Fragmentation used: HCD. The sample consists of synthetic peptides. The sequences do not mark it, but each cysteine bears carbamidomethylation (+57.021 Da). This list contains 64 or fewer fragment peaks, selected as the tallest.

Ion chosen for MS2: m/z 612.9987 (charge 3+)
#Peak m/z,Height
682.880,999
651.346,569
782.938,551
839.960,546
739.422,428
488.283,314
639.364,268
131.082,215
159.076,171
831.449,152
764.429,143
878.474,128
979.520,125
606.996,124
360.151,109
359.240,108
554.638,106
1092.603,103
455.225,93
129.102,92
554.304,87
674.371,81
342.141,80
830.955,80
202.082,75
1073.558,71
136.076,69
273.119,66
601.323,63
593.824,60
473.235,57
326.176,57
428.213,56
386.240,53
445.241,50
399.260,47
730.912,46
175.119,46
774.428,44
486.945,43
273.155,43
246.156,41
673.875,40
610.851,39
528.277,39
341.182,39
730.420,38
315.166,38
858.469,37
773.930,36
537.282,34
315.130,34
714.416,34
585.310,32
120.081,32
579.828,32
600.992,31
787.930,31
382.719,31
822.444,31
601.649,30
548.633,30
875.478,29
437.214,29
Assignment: SANSLSGKLTNLYELAR
P(correct): 99%
Calculated mass: 1835.9741 Da | Error: +0.1 ppm | Backbone bonds with an ion: 16 of 16
What each peak is:
682.880 y12^2+
651.346 y5
782.938 y14^2+
839.960 y15^2+
739.422 y13^2+
488.283 y4
639.364 y11^2+
131.082 a2
159.076 b2
831.449 y15-NH3^2+
764.429 y6
878.474 y7
979.520 y8
606.996 precursor-H2O^3+
360.151 b4
359.240 y3
1092.603 y9
455.225 b5-H2O
674.371 y12-NH3^2+
342.141 b4-H2O
830.955 y15-H2O^2+
202.082 internal-NS
1073.558 b11
136.076 imm(Y)
273.119 b3
593.824 b12^2+
473.235 b5
326.176 y5^2+
386.240 internal-LSGK
445.241 a5
730.912 y13-NH3^2+
175.119 y1
774.428 y14-NH3^2+
273.155 internal-SGK
246.156 y2
673.875 y12-H2O^2+
610.851 y10^2+
528.277 b11-H2O^2+
730.420 y13-H2O^2+
315.166 internal-NSL
858.469 b9
773.930 y14-H2O^2+
537.282 b11^2+
585.310 b12-NH3^2+
382.719 y6^2+
875.478 y16^2+